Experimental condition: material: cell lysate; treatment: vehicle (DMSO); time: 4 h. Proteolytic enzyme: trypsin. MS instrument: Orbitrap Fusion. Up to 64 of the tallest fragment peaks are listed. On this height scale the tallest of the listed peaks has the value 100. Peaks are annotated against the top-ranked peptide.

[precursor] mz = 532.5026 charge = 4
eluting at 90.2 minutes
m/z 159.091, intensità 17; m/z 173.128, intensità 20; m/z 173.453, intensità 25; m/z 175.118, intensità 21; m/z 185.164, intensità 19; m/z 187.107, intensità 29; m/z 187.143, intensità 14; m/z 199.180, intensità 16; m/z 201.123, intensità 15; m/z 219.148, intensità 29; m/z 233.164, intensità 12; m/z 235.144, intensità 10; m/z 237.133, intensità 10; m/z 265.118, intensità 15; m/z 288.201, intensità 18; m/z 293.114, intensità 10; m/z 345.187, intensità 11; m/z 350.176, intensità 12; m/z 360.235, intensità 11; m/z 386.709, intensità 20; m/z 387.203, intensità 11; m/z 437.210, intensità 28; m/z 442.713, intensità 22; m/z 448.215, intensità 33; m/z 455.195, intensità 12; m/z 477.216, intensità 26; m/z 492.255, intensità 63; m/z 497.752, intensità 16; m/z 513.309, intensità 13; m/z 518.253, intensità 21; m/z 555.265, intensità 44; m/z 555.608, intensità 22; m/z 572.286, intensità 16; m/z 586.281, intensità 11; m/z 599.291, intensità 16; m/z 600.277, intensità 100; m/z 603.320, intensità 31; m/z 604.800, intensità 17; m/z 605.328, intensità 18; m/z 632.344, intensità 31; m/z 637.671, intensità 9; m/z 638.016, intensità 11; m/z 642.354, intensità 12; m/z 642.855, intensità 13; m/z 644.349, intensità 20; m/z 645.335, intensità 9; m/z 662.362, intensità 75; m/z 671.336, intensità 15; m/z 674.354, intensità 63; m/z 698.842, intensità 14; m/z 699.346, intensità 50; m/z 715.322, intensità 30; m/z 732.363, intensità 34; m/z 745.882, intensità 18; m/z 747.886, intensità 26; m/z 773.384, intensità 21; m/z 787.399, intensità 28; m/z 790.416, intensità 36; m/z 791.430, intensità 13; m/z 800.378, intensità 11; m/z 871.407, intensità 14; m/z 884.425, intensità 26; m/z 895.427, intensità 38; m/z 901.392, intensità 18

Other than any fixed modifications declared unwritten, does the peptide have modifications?
No, nothing to report.

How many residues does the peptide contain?
It contains 17 residues.

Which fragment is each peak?
- 175.12: y1
- 360.24: y3
- 603.32: y5
- 732.36: y6
- 895.43: y7
- 448.22: y7(2+)
- 497.75: y8(2+)
- 555.27: y9(2+)
- 604.80: y10(2+)
- 555.61: y13(3+)
- 715.32: b6-18
- 901.39: b7-18
- 159.09: immonium W

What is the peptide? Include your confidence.
EGFENRWVDVYENEGKR
Estimated probability: 0.99
Other possibilities: none found

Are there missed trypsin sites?
2 in total, after R6 and K16.

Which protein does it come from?
Oligopeptidase F (pepF, C0D4J9, [Clostridium] asparagiforme), residues 358 to 374.

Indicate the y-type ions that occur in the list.
y1, y3, y5, y6, y7, y8, y9, y10 and y13.